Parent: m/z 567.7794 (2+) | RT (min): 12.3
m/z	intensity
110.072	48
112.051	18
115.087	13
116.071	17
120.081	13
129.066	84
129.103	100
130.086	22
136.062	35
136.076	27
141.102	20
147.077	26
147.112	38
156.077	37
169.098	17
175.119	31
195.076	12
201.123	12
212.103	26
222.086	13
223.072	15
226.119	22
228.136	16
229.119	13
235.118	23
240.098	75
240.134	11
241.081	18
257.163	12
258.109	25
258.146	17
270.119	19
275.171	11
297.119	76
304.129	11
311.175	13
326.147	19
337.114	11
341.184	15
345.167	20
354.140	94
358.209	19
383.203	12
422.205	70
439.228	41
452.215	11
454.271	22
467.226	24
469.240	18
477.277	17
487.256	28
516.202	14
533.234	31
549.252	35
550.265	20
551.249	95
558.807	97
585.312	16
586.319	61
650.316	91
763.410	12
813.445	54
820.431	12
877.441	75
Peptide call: EQGGLVEM(ox)QK (99%)
Chemical formula: C46H79N13O18S | Matched intensity: 55%
Annotated peaks:
y1-H2O+	129.103
y4+	551.249
b4-H2O+	354.140
y5+	650.316
b3-H2O+	297.119
b2-H2O+	240.098
y8+	877.441
y3+	422.205
y5-CH4SO+	586.319
y8-CH4SO+	813.445
y8++	439.228
y1+	147.112
y4-H2O+	533.234
b2+	258.109
b5-H2O+	467.226
y1-NH3+	130.086
y3-CH4SO+	358.209
b2-NH3+	241.081
y2-NH3+	258.146
internal GGL	228.136
internal VE	229.119
y6+	763.410
y2-H2O+	257.163
internal VE-CO	201.123
y7+	820.431
y2+	275.171

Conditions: Digestion was done with trypsin. Instrument: Q Exactive, HCD.